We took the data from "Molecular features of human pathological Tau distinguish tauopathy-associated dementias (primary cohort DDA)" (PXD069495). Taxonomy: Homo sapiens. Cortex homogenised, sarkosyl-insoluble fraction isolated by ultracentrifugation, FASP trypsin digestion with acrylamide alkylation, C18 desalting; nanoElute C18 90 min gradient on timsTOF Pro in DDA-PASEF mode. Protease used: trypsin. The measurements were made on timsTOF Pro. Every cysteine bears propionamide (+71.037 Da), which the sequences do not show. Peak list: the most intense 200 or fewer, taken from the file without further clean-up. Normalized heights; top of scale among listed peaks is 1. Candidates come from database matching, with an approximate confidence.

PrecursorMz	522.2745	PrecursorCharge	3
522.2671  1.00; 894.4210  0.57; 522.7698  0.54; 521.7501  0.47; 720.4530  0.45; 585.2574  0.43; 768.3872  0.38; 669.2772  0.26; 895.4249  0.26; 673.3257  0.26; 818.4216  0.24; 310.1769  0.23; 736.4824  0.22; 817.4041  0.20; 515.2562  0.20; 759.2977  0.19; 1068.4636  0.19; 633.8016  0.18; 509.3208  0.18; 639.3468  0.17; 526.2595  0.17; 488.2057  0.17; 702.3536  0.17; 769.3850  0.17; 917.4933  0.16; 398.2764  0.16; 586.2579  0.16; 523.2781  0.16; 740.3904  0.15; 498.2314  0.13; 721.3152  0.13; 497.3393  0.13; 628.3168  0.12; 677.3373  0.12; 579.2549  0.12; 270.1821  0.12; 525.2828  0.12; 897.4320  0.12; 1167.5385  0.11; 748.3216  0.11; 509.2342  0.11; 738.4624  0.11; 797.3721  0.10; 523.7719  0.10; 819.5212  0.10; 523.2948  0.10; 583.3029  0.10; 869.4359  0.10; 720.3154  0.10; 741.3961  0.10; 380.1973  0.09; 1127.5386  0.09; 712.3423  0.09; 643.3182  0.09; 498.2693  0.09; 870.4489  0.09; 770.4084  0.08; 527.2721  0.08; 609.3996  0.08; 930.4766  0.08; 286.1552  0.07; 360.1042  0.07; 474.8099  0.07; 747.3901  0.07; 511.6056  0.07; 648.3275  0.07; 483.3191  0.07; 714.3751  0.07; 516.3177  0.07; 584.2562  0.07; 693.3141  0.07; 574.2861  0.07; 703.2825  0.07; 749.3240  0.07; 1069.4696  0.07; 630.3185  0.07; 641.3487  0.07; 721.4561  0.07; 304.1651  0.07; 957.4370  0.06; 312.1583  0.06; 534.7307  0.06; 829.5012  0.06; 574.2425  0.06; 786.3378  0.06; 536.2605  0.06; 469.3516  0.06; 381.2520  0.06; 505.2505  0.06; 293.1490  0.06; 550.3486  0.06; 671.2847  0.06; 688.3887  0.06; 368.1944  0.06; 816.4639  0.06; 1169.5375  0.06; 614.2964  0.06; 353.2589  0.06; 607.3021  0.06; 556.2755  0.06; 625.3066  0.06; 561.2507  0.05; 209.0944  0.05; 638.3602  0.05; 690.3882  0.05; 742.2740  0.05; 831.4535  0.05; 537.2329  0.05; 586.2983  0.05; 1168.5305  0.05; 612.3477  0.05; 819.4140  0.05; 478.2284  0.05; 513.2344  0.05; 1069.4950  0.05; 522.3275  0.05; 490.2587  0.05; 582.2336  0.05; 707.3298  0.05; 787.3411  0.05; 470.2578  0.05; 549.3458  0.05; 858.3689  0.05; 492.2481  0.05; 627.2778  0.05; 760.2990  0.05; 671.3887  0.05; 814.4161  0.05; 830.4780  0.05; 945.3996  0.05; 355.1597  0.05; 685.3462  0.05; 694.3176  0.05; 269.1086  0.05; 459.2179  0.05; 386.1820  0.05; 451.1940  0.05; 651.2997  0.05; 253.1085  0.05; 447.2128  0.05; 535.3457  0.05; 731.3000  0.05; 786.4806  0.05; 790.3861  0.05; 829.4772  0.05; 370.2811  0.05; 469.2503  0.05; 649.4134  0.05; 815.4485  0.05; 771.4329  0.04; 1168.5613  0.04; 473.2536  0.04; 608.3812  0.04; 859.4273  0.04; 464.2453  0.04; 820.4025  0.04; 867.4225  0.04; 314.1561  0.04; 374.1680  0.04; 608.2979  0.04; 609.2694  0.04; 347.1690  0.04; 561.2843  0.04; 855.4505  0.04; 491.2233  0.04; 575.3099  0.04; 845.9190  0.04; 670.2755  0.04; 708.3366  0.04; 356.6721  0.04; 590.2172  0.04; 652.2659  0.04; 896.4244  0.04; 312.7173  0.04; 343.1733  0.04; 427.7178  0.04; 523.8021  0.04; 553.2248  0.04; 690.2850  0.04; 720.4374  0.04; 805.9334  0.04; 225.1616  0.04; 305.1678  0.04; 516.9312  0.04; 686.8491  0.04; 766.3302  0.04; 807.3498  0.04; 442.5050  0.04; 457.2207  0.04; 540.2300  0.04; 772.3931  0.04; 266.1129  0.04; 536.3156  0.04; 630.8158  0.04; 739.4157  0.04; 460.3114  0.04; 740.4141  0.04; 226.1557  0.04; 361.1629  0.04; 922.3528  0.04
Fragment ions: 310.1769 is y2 | 669.2772 is y5 | 797.3721 is y6 | 894.4210 is y7 | 1068.4636 is y8 | 534.7307 is y8++ | 1167.5385 is y9 | 633.8016 is y10++ | 398.2764 is b4 | 497.3393 is b5 | 671.3887 is b6 | 628.3168 is b11++ | 293.1490 is y2-NH3 | 269.1086 is y4-NH3++ | 381.2520 is b4-NH3 | 370.2811 is a4 | 469.3516 is a5 | 670.2755 is y5 13C | 895.4249 is y7 13C | 896.4244 is y7 13C2 | 1069.4696 is y8 13C
Proposed sequence: KAVVVCPKDEDYK (confident)
Molecular formula: C69H113N17O22S; Monoisotopic mass: 1563.7967 Da; Error: +3.2 ppm; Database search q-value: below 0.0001; Source protein: Heterogeneous nuclear ribonucleoprotein U (HNRNPU, Q00839); Location: 602-614; Residues whose order the peaks leave open: K1-V3, D9-D11, Y12-K13